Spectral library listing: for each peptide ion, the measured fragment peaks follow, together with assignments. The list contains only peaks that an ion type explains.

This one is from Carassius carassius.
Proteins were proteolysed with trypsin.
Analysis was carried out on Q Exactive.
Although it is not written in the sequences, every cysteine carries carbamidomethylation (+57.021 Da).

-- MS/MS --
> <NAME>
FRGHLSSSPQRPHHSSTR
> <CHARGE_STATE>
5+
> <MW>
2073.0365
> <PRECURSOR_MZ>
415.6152
(175.119 6%) = y1+
(249.632 11%) = b4++
(285.143 6%) = y5-H2O++
(294.149 10%) = y5++
(349.691 25%) = b6++
(363.198 10%) = y3+
(401.544 6%) = y10+++
(402.202 7%) = y7-H2O++
(450.232 59%) = y4+
(470.262 82%) = a4+
(488.575 10%) = y13+++
(498.257 100%) = b4+
(601.813 31%) = y10++
(645.323 9%) = y11++
(688.841 13%) = y12++
Match probability: 0.99